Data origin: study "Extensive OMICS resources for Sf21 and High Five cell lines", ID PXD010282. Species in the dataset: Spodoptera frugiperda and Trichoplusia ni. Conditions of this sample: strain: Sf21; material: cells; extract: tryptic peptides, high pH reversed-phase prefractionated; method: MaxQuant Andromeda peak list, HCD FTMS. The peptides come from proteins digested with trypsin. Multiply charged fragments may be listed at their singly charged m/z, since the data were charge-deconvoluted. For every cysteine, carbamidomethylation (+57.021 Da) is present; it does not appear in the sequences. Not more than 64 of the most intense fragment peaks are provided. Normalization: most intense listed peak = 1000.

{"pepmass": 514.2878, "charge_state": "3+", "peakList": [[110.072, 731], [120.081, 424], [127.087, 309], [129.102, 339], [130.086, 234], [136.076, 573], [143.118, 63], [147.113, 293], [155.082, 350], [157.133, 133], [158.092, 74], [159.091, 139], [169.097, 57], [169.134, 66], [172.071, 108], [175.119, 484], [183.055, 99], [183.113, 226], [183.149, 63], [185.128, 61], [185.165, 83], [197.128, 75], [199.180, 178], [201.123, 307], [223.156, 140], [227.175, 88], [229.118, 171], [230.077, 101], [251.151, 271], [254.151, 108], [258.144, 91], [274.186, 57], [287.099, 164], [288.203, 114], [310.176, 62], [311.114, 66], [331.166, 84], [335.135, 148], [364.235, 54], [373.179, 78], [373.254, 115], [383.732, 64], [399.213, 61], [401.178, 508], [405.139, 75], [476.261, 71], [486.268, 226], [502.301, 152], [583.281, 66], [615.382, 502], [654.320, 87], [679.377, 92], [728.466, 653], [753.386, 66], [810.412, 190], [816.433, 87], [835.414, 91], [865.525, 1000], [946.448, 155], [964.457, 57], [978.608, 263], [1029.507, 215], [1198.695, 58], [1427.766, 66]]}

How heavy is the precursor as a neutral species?
1539.842 Da, where the mass equals 3 times (m/z − 1.00728).

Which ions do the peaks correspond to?
y1 +R 175.119
y2 +V 274.186
y3 +V 373.254
y4 +E 502.301
y5 +I 615.382
y6 +L 728.466
y7 +H 865.525
y8 +L 978.608
y10 +GY 1198.695
y12 +DN 1427.766
b2 +LD 229.118
y1-NH3 158.092
a2 201.123
NG internal 172.071
LI-CO internal 199.180
LH-CO internal 223.156
LI internal 227.175
DN internal 230.077
LH internal 251.151
DNG internal 287.099
NGY internal 335.135
LHL internal 364.235
imm H 110.072
imm Y 136.076

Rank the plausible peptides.
LDNGYLHLIEVVR
Confidence in the match: confident, 99%
Other possibilities: none close

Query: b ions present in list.
b2.